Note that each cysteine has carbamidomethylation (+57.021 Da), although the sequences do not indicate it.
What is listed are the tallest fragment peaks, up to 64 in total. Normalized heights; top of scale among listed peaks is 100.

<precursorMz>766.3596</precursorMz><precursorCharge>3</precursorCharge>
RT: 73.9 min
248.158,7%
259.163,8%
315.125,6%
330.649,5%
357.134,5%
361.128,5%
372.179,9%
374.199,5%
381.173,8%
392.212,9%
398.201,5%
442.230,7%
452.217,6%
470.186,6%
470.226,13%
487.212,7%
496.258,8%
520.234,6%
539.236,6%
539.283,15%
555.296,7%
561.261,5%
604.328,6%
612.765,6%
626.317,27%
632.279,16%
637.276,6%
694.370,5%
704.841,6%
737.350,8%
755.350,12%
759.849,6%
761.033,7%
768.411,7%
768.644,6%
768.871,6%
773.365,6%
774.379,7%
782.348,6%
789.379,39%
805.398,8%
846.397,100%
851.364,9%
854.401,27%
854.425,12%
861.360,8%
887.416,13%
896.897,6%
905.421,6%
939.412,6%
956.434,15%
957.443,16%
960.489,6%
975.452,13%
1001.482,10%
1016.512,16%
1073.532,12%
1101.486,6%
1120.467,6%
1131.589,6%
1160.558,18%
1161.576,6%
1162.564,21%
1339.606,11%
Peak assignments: 248.158: y2 | 392.212: y4 | 539.283: y5 | 626.317: y6 | 789.379: y7 | 846.397: y8 | 1016.512: y10 | 1073.532: y11 | 1160.558: y12 | 905.421: y18^2 | 773.365: b8 | 887.416: b9 | 374.199: y4-H2O | 896.897: y18-NH3^2 | 357.134: b4-H2O | 470.226: b5-H2O | 755.350: b8-H2O | 956.434: b10-H2O | 1120.467: b11-NH3 | 957.443: b10-H2O+i
Candidates:
* N(+0.98)GTTIGDLNSYSGGLGYSFGSTK - 0.98
Modifications: deamidation on N1
Formula: C99H149N25O38
Bonds covered: 12 of 22
From protein: Long-chain fatty acid transport protein (SAMN05444388_102519, A0A1M5JH20)
Order taken from the database: N1-I5, G6-L8, S10-Y11, G14-L15, G20-S21, T22-K23

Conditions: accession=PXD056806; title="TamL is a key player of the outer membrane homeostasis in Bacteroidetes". Species sampled: Flavobacterium johnsoniae. Recorded for this sample: medium: CYE medium. Peptides were generated by digestion with trypsin. Source instrument: timsTOF Pro.